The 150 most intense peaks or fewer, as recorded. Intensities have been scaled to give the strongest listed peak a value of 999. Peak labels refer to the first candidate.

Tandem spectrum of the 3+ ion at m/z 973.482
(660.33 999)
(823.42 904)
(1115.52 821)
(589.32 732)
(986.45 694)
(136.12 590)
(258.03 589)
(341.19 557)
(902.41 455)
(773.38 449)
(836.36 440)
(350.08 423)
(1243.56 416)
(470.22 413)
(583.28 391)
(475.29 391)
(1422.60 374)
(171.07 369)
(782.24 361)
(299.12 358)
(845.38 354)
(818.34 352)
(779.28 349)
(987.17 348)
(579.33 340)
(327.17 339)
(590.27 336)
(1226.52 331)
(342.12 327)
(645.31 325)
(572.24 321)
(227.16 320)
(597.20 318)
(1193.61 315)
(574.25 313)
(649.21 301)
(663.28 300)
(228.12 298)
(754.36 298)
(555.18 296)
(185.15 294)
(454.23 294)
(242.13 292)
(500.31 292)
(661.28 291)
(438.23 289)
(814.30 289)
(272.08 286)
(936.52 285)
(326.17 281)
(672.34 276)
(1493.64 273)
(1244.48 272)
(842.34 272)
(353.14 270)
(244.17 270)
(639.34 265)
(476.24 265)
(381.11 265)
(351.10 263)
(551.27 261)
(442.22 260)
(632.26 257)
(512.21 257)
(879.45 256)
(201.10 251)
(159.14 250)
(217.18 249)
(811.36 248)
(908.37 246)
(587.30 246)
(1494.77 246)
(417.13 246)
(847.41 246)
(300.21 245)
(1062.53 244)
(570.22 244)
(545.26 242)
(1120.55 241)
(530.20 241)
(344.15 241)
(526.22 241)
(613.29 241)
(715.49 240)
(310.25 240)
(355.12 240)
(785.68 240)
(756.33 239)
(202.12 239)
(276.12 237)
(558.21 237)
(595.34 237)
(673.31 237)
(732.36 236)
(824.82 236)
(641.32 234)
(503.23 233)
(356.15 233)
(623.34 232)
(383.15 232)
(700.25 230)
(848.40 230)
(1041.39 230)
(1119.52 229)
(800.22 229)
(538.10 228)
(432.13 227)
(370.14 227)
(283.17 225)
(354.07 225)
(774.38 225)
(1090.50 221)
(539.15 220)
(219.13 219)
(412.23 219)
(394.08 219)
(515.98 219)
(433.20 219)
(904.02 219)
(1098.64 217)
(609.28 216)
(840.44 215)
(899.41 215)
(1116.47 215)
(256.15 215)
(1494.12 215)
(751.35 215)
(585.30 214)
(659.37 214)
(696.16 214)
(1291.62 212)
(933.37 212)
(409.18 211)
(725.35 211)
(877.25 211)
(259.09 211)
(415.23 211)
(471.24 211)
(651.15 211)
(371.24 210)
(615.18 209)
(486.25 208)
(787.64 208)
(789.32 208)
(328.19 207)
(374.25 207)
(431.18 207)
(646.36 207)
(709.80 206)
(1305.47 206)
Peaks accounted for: immonium Y at 136.12, a2 at 185.15, y2-H2O at 242.13, y3-H2O at 299.12, b3 at 341.19, y4 at 374.25, b4 at 470.22, y5 at 475.29, b5 at 583.28, y6 at 589.32, y6 13C at 590.27, y7 at 660.33, y7 13C at 661.28, b14++ at 782.24, y8 at 823.42, b16++ at 902.41, y9 at 986.45, y10 at 1115.52, y10 13C at 1116.47, y11 at 1243.56, y11 13C at 1244.48
Rank 1: IVQEIDSVEYGLTDIQEYYANTGGLK (high, 90%)
Formula: C130H200N30O46 | Monoisotopic mass: 2917.4233 Da | Matched intensity: 23% | Cleavages seen: 12 of 25 | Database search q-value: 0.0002 | Protein match: magnesium chelatase (Tery_0866, Q117Q2) | Residues: 1073-1098 | Organism: Trichodesmium erythraeum | Measured neutral mass: 2917.424 Da

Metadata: Sample species: Trichodesmium erythraeum IMS101. The sample: strain: IMS101. The protein sample was treated with trypsin for digestion. Instrument for these spectra: Orbitrap Fusion. Low-resolution MS/MS; allow 0.5 m/z on fragment masses.